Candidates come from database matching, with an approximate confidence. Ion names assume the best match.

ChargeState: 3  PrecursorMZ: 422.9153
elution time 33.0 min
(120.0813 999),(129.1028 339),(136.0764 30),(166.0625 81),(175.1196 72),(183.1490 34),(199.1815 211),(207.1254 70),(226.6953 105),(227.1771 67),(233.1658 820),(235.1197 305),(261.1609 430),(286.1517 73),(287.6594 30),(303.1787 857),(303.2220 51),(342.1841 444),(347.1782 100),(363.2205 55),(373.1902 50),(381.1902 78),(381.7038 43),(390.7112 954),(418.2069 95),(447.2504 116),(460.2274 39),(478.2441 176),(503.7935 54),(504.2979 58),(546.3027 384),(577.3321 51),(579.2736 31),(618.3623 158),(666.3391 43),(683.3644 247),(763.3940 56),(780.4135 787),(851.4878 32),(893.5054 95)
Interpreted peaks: {"y1 +R": 175.1196, "y2 +Q": 303.1787, "y3 +D": 418.2069, "y4 +K": 546.3027, "y5 +H": 683.3644, "y5++": 342.1841, "y6 +P": 780.4135, "y6++": 390.7112, "y7 +L": 893.5054, "y7++": 447.2504, "y8++ +L": 503.7935, "y9++ +F": 577.3321, "b2 +LF": 261.1609, "y2-NH3": 286.1517, "y5-NH3": 666.3391, "y6-NH3": 763.3940, "y6-H2O++": 381.7038, "a2": 233.1658, "int. LL-CO": 199.1815, "int. PH-CO": 207.1254, "int. LL": 227.1771, "int. PH": 235.1197, "int. HKD": 381.1902, "int. PHKD": 478.2441, "imm(F)": 120.0813, "y8++ isotope": 504.2979}
Interpretation: LFLLPHKDQR
Confidence: very high, 99%
Modified residues: none
Calculated mass: 1265.7244 Da
Precursor mass error: -0.3 ppm
Cleavages seen: 9 of 9
Protein: FACT complex subunit SSRP1 (SSRP1, Q08945)

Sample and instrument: Organism of origin: Homo sapiens. Recorded for this sample: strain: HEK293T; material: nuclear extract; extract: pull-down with biotinylated G4-containing core promoter DNA; treatment: vehicle (DMSO). Proteins were subjected to digestion with trypsin. MS instrument: Orbitrap Exploris 480 | fragmentation: HCD.